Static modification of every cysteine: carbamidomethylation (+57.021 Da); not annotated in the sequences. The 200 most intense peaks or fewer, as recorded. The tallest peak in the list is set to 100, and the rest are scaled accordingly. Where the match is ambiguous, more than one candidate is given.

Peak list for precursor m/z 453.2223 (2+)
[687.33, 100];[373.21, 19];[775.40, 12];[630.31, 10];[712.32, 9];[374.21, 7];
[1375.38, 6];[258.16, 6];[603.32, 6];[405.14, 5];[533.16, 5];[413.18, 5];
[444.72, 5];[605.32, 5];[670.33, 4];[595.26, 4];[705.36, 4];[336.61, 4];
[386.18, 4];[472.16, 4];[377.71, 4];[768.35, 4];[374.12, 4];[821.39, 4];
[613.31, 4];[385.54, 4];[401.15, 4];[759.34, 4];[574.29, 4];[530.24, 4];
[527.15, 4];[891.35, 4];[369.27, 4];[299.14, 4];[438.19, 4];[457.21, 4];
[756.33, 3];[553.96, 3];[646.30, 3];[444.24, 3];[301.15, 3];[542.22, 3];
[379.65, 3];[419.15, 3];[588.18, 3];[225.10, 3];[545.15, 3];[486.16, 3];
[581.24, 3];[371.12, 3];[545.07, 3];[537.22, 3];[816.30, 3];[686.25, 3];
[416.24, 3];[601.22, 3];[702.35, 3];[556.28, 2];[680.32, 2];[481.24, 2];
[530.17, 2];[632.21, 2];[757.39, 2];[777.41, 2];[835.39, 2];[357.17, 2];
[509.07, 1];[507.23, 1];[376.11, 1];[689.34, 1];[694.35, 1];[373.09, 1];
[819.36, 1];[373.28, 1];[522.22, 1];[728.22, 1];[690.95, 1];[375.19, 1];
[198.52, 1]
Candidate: AFGGEAPEK 95%
Modified residues: none | Chemical formula: C40H60N10O14 | Calculated mass: 904.4290 Da | Precursor error: +1.1 ppm | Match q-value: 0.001 | Species: Flavobacterium johnsoniae | Measured neutral mass: 904.430 Da
Fragment ions: y7 (687.33), y3 (373.21), y6 (630.31), y3 isotope (374.21), b8 (759.34), y4 (444.24)

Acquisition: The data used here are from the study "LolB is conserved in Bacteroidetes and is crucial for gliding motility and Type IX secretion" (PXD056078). This one is from Flavobacterium johnsoniae. Protease for the digest: trypsin. Instrument used: timsTOF Pro.